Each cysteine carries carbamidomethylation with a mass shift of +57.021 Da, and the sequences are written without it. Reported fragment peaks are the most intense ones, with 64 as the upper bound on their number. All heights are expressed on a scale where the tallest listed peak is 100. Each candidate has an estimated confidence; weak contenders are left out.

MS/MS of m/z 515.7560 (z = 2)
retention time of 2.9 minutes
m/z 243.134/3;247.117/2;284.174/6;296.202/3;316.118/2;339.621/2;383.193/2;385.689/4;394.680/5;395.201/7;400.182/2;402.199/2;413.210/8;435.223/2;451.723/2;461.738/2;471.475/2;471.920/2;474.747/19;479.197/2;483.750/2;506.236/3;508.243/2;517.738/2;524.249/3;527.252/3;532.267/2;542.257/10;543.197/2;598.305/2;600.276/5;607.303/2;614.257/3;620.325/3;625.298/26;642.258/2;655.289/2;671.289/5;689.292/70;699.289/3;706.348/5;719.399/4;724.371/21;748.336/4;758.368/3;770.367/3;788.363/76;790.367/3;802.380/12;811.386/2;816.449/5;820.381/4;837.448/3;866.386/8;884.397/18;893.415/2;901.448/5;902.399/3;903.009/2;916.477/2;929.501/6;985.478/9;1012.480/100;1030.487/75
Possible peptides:
#1 ELVM[Oxidation]EEHK, probability 90%
Calculated monoisotopic mass: 1029.4801 Da | Precursor error: +16.8 ppm | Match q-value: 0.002 | Precursor neutral mass: 1029.497 Da
Peak assignments:
m/z 243.134/3 b2;247.117/2 ?;284.174/6 y2;296.202/3 ?;316.118/2 ?;339.621/2 ?;383.193/2 ?;385.689/4 ?;394.680/5 y6(2+);395.201/7 y3-H2O;400.182/2 ?;402.199/2 ?;413.210/8 y3;435.223/2 ?;451.723/2 ?;461.738/2 ?;471.475/2 ?;471.920/2 ?;474.747/19 ?;479.197/2 ?;483.750/2 prec-CH4SO(2+);506.236/3 ?;508.243/2 ?;517.738/2 ?;524.249/3 y4-H2O;527.252/3 ?;532.267/2 ?;542.257/10 y4;543.197/2 ?;598.305/2 ?;600.276/5 b5-H2O;607.303/2 ?;614.257/3 ?;620.325/3 ?;625.298/26 y5-CH4SO;642.258/2 ?;655.289/2 ?;671.289/5 y5-H2O;689.292/70 y5;699.289/3 ?;706.348/5 ?;719.399/4 ?;724.371/21 ?;748.336/4 ?;758.368/3 ?;770.367/3 ?;788.363/76 y6;790.367/3 ?;802.380/12 ?;811.386/2 ?;816.449/5 ?;820.381/4 b7-CH4SO;837.448/3 y7-CH4SO;866.386/8 b7-H2O;884.397/18 b7;893.415/2 ?;901.448/5 y7;902.399/3 ?;903.009/2 ?;916.477/2 ?;929.501/6 ?;985.478/9 ?;1012.480/100 ?;1030.487/75 prec

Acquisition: The sample analysed here came from Phytophthora nicotianae. Conditions of this sample: material: zoospore flagella membrane fraction; time: zoospore stage; medium: V8 liquid medium, then 2% water agar for 7 days, zoospores released in water; extract: membrane-enriched (Mem-PER), SDS-PAGE gel band in-gel tryptic digest. For digestion, trypsin was used. MS/MS acquired on timsTOF Pro.